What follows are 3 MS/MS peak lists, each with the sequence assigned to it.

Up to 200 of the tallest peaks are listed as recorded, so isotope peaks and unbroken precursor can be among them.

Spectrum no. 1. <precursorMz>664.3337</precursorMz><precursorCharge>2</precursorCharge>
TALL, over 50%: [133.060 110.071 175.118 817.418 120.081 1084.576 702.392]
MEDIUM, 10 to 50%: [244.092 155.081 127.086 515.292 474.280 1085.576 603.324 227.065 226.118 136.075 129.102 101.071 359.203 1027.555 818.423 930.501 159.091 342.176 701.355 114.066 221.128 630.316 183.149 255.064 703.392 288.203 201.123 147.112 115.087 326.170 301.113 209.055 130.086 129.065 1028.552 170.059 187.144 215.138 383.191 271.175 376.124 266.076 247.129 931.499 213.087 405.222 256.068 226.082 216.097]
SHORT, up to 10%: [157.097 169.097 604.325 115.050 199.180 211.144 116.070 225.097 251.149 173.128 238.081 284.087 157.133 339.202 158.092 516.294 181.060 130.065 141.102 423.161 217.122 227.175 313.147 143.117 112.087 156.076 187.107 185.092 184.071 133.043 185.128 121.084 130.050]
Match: DQGPLDVEWLR
Assignment confidence: 99%
Theoretical neutral mass: 1326.6568 Da | Share of listed intensity explained: 41% | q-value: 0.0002
Identified fragments: 101.071 [imm. Q], 112.087 [imm. R-NH3], 158.092 [y1-NH3], 159.091 [imm. W], 175.118 [y1], 216.097 [a2], 226.082 [b2-H2O], 227.065 [b2-NH3], 244.092 [b2], 271.175 [y2-NH3], 284.087 [b3-NH3], 288.203 [y2], 301.113 [b3], 326.170 [PLD internal], 383.191 [GPLD internal], 474.280 [y3], 603.324 [y4], 604.325 [y4 13C], 702.392 [y5], 703.392 [y5 13C], 817.418 [y6], 818.423 [y6 13C], 930.501 [y7], 931.499 [y7 13C], 1027.555 [y8], 1028.552 [y8 13C], 1084.576 [y9], 1085.576 [y9 13C]

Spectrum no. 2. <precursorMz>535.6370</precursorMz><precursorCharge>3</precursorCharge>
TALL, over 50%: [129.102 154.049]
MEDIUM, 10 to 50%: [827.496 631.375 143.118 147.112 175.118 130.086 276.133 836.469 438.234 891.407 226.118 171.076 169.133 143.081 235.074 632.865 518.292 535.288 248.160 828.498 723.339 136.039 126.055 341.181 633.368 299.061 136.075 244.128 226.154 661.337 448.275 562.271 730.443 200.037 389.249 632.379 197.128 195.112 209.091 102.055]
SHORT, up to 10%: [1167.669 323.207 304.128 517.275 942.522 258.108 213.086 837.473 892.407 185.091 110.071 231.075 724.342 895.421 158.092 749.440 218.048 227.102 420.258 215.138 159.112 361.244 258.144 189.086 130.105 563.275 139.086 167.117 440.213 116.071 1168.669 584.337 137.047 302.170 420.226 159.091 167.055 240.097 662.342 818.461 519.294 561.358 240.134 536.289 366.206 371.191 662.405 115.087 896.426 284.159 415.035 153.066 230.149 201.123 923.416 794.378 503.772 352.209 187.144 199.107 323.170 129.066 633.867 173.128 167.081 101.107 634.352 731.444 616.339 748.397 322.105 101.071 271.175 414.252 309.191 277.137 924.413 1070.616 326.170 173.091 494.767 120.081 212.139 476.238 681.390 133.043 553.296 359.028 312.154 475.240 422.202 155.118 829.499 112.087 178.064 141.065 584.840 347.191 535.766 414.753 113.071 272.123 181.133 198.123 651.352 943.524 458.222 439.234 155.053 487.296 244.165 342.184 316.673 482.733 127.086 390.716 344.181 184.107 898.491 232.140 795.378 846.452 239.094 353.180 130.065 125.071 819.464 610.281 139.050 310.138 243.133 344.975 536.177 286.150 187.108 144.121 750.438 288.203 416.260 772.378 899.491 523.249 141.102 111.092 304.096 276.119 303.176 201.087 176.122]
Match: KDPPPKDPVIETIR
Assignment confidence: 99%
Theoretical neutral mass: 1603.8934 Da | Share of listed intensity explained: 31% | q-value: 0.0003
Identified fragments: 101.107 [a1], 102.055 [imm. E], 112.087 [imm. R-NH3], 158.092 [y1-NH3], 175.118 [y1], 176.122 [y1 13C], 226.118 [b2-H2O], 227.102 [b2-NH3], 244.128 [b2], 271.175 [y2-NH3], 288.203 [y2], 310.138 [DPP internal], 312.154 [DPV internal], 323.170 [b3-H2O], 323.207 [PPK internal], 326.170 [IET-H2O internal], 341.181 [b3], 342.184 [b3 13C], 344.181 [IET internal], 389.249 [y3], 414.252 [y7²⁺], 414.753 [y7²⁺ 13C], 420.226 [b4-H2O], 420.258 [PPPK internal], 438.234 [b4], 439.234 [b4 13C], 517.275 [b5-H2O], 518.292 [y4], 519.294 [y4 13C], 535.288 [PPPKD internal], 536.289 [PPPKD internal 13C], 584.337 [y10²⁺], 584.840 [y10²⁺ 13C], 631.375 [y5], 632.379 [y5 13C], 632.865 [y11²⁺], 633.368 [y11²⁺ 13C], 633.867 [y11²⁺ 13C2], 634.352 [PPKDPV internal], 681.390 [y12²⁺], 730.443 [y6], 731.444 [y6 13C], 827.496 [y7], 828.498 [y7 13C], 829.499 [y7 13C2], 942.522 [y8], 943.524 [y8 13C], 1070.616 [y9], 1167.669 [y10], 1168.669 [y10 13C]

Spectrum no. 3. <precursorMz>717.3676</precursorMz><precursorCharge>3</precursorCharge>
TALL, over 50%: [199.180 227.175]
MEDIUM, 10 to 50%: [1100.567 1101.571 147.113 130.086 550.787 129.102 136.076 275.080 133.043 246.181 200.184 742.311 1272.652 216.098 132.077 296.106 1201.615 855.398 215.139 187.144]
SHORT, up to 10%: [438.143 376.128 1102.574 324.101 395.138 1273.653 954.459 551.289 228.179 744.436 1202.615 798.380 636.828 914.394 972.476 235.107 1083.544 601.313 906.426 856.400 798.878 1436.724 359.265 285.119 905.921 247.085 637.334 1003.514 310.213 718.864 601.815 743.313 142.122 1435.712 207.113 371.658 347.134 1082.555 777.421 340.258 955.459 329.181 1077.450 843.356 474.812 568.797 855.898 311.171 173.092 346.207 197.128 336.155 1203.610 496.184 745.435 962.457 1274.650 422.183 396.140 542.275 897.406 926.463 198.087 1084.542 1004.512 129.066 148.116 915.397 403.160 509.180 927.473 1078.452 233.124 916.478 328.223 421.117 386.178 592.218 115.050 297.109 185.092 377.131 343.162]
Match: LLLTNC[+57.0215]YATPSGDRNDIVK
Assignment confidence: 99%
Theoretical neutral mass: 2149.0838 Da | Share of listed intensity explained: 86% | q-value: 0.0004
Identified fragments: 129.102 [y1-H2O], 130.086 [y1-NH3], 133.043 [imm. C(cam)], 136.076 [imm. Y], 147.113 [y1], 148.116 [y1 13C], 173.092 [AT internal], 185.092 [PS internal], 187.144 [LT-CO internal], 197.128 [LT-H2O internal], 198.087 [TN-H2O internal], 199.180 [a2], 200.184 [a2 13C], 207.113 [YA-CO internal], 215.139 [LT internal], 216.098 [TN internal], 227.175 [b2], 228.179 [b2 13C], 235.107 [YA internal], 246.181 [y2], 247.085 [NC[+57.0215]-CO internal], 275.080 [NC[+57.0215] internal], 296.106 [C[+57.0215]Y-CO internal], 297.109 [C[+57.0215]Y-CO internal 13C], 310.213 [LLT-H2O internal], 311.171 [LTN-H2O internal], 324.101 [C[+57.0215]Y internal], 328.223 [LLT internal], 329.181 [LTN internal], 336.155 [YAT internal], 340.258 [b3], 343.162 [NDI internal], 359.265 [y3], 376.128 [TNC[+57.0215] internal], 377.131 [TNC[+57.0215] internal 13C], 386.178 [DRN internal], 395.138 [C[+57.0215]YA internal], 396.140 [C[+57.0215]YA internal 13C], 438.143 [NC[+57.0215]Y internal], 496.184 [C[+57.0215]YAT internal], 509.180 [NC[+57.0215]YA internal], 542.275 [y10-NH3²⁺], 550.787 [y10²⁺], 551.289 [y10²⁺ 13C], 601.313 [y11²⁺], 601.815 [y11²⁺ 13C], 636.828 [y12²⁺], 637.334 [y12²⁺ 13C], 744.436 [y6], 745.435 [y6 13C], 798.380 [y14²⁺], 798.878 [y14²⁺ 13C], 855.398 [y15²⁺], 855.898 [y15²⁺ 13C], 856.400 [y15²⁺ 13C2], 897.406 [y16-NH3²⁺], 905.921 [y16²⁺], 906.426 [y16²⁺ 13C], 916.478 [y8], 962.457 [y17²⁺], 1003.514 [y9], 1004.512 [y9 13C], 1082.555 [y10-H2O], 1083.544 [y10-NH3], 1084.542 [y10-NH3 13C], 1100.567 [y10], 1101.571 [y10 13C], 1102.574 [y10 13C2], 1201.615 [y11], 1202.615 [y11 13C], 1203.610 [y11 13C2], 1272.652 [y12], 1273.653 [y12 13C], 1274.650 [y12 13C2], 1435.712 [y13], 1436.724 [y13 13C]

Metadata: Species sampled: Rattus norvegicus. Enzyme used for proteolysis: trypsin.